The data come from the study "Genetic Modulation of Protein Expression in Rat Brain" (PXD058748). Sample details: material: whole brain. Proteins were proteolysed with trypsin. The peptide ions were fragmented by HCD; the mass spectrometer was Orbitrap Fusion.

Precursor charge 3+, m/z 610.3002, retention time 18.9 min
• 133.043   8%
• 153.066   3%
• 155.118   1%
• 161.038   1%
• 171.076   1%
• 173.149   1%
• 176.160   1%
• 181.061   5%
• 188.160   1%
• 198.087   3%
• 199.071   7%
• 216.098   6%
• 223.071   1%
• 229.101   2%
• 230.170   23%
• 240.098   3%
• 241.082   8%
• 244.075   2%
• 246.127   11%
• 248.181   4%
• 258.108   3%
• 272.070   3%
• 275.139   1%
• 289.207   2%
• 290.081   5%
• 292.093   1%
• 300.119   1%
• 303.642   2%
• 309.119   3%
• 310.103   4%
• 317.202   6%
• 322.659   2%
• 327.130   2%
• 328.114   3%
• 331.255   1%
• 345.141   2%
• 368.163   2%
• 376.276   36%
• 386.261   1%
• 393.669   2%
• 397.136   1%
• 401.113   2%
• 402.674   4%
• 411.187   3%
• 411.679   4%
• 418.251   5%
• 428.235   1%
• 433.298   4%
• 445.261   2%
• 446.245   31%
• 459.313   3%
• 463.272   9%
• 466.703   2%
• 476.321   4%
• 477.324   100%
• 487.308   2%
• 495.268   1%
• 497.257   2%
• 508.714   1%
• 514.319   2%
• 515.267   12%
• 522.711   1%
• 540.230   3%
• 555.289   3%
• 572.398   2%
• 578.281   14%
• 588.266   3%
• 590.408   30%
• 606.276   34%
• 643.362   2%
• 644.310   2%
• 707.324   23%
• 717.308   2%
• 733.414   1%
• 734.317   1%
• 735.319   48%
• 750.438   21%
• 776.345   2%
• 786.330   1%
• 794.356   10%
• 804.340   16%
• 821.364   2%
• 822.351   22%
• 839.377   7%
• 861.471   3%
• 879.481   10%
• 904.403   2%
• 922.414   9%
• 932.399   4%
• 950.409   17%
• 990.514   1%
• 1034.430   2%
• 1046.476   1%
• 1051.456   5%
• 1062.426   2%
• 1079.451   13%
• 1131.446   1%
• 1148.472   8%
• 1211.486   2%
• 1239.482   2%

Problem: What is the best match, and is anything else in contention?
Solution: (+229.16)-SEC(+57.02)ESQEC(+57.02)ITK(+229.16)
Confidence in the match: confident

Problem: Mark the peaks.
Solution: 133.043 (Imm-C(cam)), 198.087 (int(SQ-H2O)), 216.098 (int(SQ)), 230.170 (whole tag), 240.098 (int(QE-H2O)), 258.108 (int(QE)), 272.070 (int(EC(+57.02)-H2O)), 289.207 (a1), 290.081 (int(EC(+57.02))), 317.202 (b1), 327.130 (int(ESQ-H2O)), 345.141 (int(ESQ)), 376.276 (y1), 418.251 (a2), 428.235 (b2-H2O), 446.245 (b2), 459.313 (y2-H2O), 477.324 (y2), 495.268 (y6-H2O^2+), 572.398 (y3-H2O), 578.281 (a3), 588.266 (b3-H2O), 590.408 (y3), 606.276 (b3), 707.324 (a4), 717.308 (b4-H2O), 733.414 (y4-NH3), 735.319 (b4), 750.438 (y4), 794.356 (a5), 804.340 (b5-H2O), 822.351 (b5), 861.471 (y5-H2O), 879.481 (y5), 922.414 (a6), 932.399 (b6-H2O), 950.409 (b6), 990.514 (y6-NH3), 1051.456 (a7), 1062.426 (b7-NH3), 1079.451 (b7), 1211.486 (a8), 1239.482 (b8)

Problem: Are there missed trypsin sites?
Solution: Missed sites: 0.

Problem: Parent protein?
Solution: LanC like glutathione S-transferase 2 (Lancl2, A0ABK0LJ32), residues 231 to 241; it is shared, with other genes numbering 1.

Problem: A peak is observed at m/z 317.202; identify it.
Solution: m/z 317.202 is assigned as b1, that is, the first residue (S), charge 1+.

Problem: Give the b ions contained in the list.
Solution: b1, b2, b3, b4, b5, b6, b7 and b8.